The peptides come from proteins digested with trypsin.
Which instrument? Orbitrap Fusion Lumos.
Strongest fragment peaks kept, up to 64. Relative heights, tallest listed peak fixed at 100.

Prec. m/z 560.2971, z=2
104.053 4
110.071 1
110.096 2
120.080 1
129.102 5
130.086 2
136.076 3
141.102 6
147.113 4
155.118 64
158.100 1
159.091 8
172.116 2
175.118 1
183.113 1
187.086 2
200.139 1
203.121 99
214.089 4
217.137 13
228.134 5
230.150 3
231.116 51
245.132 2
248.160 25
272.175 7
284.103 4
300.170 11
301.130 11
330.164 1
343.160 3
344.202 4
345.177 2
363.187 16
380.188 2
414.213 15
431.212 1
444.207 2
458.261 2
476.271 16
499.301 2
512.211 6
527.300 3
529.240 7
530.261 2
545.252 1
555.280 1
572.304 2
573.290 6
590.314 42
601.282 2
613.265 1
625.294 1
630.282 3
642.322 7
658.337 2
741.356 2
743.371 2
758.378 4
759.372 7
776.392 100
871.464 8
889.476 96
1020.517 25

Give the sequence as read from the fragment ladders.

In neutral form, the 2+ precursor at m/z 560.2971 has a mass of 1118.580 Da.

y ions, from the C-terminus, starting at water plus a proton (19.018):
y1 147.113: +128.095 = K
y2 248.160: +101.047 = T
y3 363.187: +115.027 = D
y4 476.271: +113.084 = L/I
y5 590.314: +114.043 = N
y6 776.392: +186.078 = W
y7 889.476: +113.084 = L/I
y8 1020.517: +131.041 = M
What remains between the final y ion and the whole peptide (MH+)? 99.07 = V

The b ions, taken from the N-terminus, build up from a proton (1.007):
b2 231.116: +230.109 = a gap that fits E + T, or M + V (order open)
b3 344.202: +113.086 = L/I

Peptide: VMIWNLDTK | calculated mass: 1118.579 Da. These steps cannot tell L from I.

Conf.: 0.99
Peak assignments:
104.053 → immonium M
129.102 → y1-H2O
130.086 → y1-NH3
147.113 → y1
159.091 → immonium W
200.139 → internal NL-CO
203.121 → a2
217.137 → internal MI-CO
228.134 → internal NL
230.150 → y2-H2O
231.116 → b2
245.132 → internal MI
248.160 → y2
272.175 → internal IW-CO
300.170 → internal IW
301.130 → internal WN
330.164 → internal LDT
343.160 → internal NLD
344.202 → b3
345.177 → y3-H2O
363.187 → y3
380.188 → y6-NH3++
414.213 → internal IWN
431.212 → internal MIW
444.207 → internal NLDT
458.261 → y4-H2O
476.271 → y4
527.300 → internal IWNL
529.240 → internal WNLD
545.252 → internal MIWN
572.304 → y5-H2O
573.290 → y5-NH3
590.314 → y5
758.378 → y6-H2O
759.372 → y6-NH3
776.392 → y6
871.464 → y7-H2O
889.476 → y7
1020.517 → y8